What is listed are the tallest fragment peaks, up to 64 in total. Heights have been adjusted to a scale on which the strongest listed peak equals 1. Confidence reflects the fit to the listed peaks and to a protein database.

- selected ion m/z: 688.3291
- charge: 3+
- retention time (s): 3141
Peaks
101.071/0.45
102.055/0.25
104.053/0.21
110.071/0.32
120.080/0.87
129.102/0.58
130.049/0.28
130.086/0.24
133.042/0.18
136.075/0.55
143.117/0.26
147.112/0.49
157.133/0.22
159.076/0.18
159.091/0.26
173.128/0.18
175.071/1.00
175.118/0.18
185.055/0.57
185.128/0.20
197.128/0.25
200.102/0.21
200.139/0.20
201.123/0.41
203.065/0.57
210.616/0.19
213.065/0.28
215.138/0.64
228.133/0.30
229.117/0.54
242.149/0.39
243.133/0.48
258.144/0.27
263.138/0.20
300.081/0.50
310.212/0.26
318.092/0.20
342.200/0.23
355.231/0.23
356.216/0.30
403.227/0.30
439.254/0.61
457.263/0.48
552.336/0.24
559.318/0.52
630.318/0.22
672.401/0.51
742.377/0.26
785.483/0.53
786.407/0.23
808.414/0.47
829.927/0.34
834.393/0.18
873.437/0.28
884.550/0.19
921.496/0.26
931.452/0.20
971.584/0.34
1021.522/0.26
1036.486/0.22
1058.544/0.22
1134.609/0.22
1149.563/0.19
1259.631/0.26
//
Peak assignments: 147.112 -> y1, 808.414 -> y7, 921.496 -> y8, 1058.544 -> y9, 1259.631 -> y11, 630.318 -> y11++, 786.407 -> y14++, 829.927 -> y15++, 873.437 -> y16++, 203.065 -> b2, 318.092 -> b3, 129.102 -> y1-H2O, 130.086 -> y1-NH3, 258.144 -> y2-H2O, 742.377 -> y13-NH3++, 185.055 -> b2-H2O, 300.081 -> b3-H2O, 175.071 -> a2, 101.071 -> Q immonium, 102.055 -> E immonium, 110.071 -> H immonium, 120.080 -> F immonium
Proposed peptide: DSDSSAQLSNHLSGLFQEK, 99%
Modifications: none
Elemental formula: C86H135N25O34
Theoretical neutral mass: 2061.9603 Da
Precursor mass error: +2.5 ppm
Matched intensity: 41%
Protein: Glucose-6-phosphate 1-dehydrogenase (LOC116289479, A0A6P8HAY2)
Observed mass: 2061.965 Da
Order not fixed by the main ion series: D1-S2, A6-L8, S9-N10, S13-E18

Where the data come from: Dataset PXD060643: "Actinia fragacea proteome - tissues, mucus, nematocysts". Taxonomy: Actinia fragacea. Proteome survey of the sea anemone Actinia fragacea, comparing the venomous nematocyst extract with four tissues (acrorhagi, tentacles, mesenteric filaments, column) and mucus secretion. Nematocysts were isolated from pooled tentacles of specimen batches, and tissues and mucus were dissected from three specimens, to catalogue toxins, antimicrobial peptides and other bioactive proteins. Peptides were generated by digestion with trypsin. The peptides were measured on Q Exactive HF.